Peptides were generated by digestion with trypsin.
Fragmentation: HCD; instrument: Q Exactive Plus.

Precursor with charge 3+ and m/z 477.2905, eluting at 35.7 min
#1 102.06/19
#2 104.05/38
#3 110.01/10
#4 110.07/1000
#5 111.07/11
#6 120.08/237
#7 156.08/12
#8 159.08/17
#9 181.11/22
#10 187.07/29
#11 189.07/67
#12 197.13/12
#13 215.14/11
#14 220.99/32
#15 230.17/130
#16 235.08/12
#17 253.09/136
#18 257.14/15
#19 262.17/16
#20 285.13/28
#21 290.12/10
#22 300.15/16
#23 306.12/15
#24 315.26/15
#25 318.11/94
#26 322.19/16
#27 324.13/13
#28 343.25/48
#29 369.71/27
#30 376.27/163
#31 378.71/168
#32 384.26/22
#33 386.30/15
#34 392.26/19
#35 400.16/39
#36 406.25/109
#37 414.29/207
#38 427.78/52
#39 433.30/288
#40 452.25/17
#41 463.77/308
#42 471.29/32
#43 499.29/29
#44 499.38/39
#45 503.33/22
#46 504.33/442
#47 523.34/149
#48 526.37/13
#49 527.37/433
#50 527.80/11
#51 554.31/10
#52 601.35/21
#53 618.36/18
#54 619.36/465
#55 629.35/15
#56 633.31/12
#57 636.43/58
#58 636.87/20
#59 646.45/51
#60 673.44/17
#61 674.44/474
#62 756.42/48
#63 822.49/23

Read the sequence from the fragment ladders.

Precursor m/z 477.2905 at 3+ works out to 1428.850 Da neutral mass.

y series, read from the C-terminus, starting from water plus a proton (19.018):
y1 376.27: +357.25 = K(+229.16)
y2 433.30: +57.03 = G
y3 504.33: +71.03 = A
y4 619.36: +115.03 = D
y5 756.42: +137.06 = H
Spacing between the final y ion and MH+: 673.44 = perhaps K(+229.16) + S, after taking off the terminal +229.16 (order unknown)

b-ion series, N-terminus onward, starting at 1.007 (a proton):
b1 343.25: +342.24 = L/I with the terminal +229.16
b2 414.29: +71.04 = A
b3 527.37: +113.08 = L/I
b4 674.44: +147.07 = F

With a calculated mass of 1428.849 Da, (tmt)-LAIFHDAGK(tmt) is the matched peptide. Caveat: nothing in these steps tells L from I.

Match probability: 0.99
Interpreted peaks: {"imm H": 110.07, "b4+": 674.44, "y4+": 619.36, "y3+": 504.33, "b3+": 527.37, "b6++": 463.77, "y2+": 433.30, "imm F": 120.08, "b2+": 414.29, "y5++": 378.71, "y1+": 376.27, "HD internal": 253.09, "whole tag": 230.17, "b5++": 406.25, "a4+": 646.45, "y5+": 756.42, "b1+": 343.25, "a3+": 499.38, "FHD internal": 400.16, "parent-H2O+++": 471.29, "DA internal": 187.07, "b7++": 499.29, "FH internal": 285.13, "y5-H2O++": 369.71, "y4-H2O+": 601.35, "y6++": 452.25, "DA-CO internal": 159.08, "FH-CO internal": 257.14, "a1+": 315.26, "a2+": 386.30, "HDA internal": 324.13, "b8++": 527.80}